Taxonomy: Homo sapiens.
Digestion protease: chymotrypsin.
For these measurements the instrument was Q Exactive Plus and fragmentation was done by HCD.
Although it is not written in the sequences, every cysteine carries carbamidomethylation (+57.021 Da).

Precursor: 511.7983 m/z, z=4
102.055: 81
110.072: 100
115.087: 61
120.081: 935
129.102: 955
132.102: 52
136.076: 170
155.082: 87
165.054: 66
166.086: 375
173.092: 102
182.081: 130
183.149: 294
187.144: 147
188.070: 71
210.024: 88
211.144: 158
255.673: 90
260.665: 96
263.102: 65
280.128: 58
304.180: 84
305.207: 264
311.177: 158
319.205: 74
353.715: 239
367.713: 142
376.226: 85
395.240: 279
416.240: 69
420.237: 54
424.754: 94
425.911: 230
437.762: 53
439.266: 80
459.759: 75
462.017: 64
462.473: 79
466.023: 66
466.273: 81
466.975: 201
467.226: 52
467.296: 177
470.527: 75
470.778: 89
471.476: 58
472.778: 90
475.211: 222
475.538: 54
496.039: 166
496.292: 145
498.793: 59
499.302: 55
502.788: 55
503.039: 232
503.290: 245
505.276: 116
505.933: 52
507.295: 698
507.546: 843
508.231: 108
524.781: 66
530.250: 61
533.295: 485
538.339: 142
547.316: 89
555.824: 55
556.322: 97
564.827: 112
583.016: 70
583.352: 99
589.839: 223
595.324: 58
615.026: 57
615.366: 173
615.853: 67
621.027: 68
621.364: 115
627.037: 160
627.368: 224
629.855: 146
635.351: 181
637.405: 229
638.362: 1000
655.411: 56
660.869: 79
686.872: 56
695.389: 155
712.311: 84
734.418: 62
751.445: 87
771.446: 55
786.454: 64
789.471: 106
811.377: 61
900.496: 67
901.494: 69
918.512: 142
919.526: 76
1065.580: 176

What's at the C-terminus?
Residue: phenylalanine (F).

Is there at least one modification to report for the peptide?
No.

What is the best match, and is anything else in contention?
EAKKVVNPLFEKRPKNF, 99%

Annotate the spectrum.
102.055 = a1; 120.081 = immonium F; 166.086 = y1; 173.092 = a2; 183.149 = PL-CO internal; 211.144 = PL internal; 263.102 = y2-NH3; 280.128 = y2; 319.205 = b6-H2O^2; 376.226 = b10^3; 395.240 = y6^2; 424.754 = b8-H2O^2; 425.911 = y10^3; 439.266 = b4-H2O; 459.759 = y7^2; 505.276 = y4; 507.295 = parent-H2O^4; 507.546 = parent-NH3^4; 524.781 = y8-NH3^2; 533.295 = y8^2; 538.339 = b5-H2O; 589.839 = y9^2; 615.366 = y15^3; 627.037 = b16^3; 627.368 = b16^3+i; 629.855 = y10-NH3^2; 637.405 = b6-H2O; 638.362 = y10^2; 655.411 = b6; 686.872 = y11-NH3^2; 695.389 = y11^2; 751.445 = b7-H2O; 771.446 = PLFEKR internal; 789.471 = y6; 900.496 = y7-H2O; 901.494 = y7-NH3; 918.512 = y7; 1065.580 = y8

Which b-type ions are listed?
b6, b10 and b16.

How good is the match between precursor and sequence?
Using the theoretical m/z of 511.7980, one obtains an error of +0.6 ppm.